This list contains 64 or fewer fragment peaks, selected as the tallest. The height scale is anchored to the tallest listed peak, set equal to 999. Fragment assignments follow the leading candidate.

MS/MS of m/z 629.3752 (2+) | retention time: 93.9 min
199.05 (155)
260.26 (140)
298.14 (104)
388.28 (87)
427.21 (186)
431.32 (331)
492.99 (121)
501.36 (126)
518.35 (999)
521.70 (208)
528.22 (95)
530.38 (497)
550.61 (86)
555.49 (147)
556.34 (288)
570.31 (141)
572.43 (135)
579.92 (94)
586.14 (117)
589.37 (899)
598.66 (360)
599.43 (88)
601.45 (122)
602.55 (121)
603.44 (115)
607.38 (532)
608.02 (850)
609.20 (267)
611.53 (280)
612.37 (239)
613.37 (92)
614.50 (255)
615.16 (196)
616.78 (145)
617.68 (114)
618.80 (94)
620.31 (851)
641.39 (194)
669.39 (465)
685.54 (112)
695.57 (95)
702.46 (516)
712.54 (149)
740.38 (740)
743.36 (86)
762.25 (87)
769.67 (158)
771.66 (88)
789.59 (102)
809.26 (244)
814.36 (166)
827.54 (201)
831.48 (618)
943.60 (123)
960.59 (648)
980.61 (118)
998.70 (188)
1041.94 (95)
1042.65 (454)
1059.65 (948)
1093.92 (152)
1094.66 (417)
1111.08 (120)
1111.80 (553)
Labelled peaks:
260.26: y2 +LK
431.32: y3 +K(+43.01)
518.35: y4 +S
589.37: y5 +A
702.46: y6 +I
831.48: y7 +E
960.59: y8 +E
1059.65: y9 +V
530.38: y9^2
579.92: y10^2 +V
199.05: b2 +VV
298.14: b3 +V
427.21: b4 +E
556.34: b5 +E
669.39: b6 +I
740.38: b7 +A
827.54: b8 +S
998.70: b9 +K(+43.01)
1111.80: b10 +L
501.36: y4-NH3
980.61: b9-H2O
1094.66: b10-NH3
641.39: a6
620.31: precursor-H2O^2
Best hit: VVVEEIASK(+43.01)LK (confidence 90%)
Mods: carbamylation on K9
Formula: C56H100N14O18
Theoretical neutral mass: 1256.7340 Da
Precursor mass error: +1.5 ppm
Bond coverage: 10 of 10
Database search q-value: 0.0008
Protein match: Large ribosomal subunit protein uL10 (rplJ, P42923)
Order not fixed by the main ion series: none

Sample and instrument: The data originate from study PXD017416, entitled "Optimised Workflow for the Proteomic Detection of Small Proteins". Organism: Bacillus subtilis subsp. subtilis str. 168. The sample: strain: 168 trp+; material: cells; extract: Lys-C digest; method: LTQ Orbitrap Elite, CID. Tandem mass spectra were obtained by CID. MS2 resolution: low (0.5 m/z tolerance).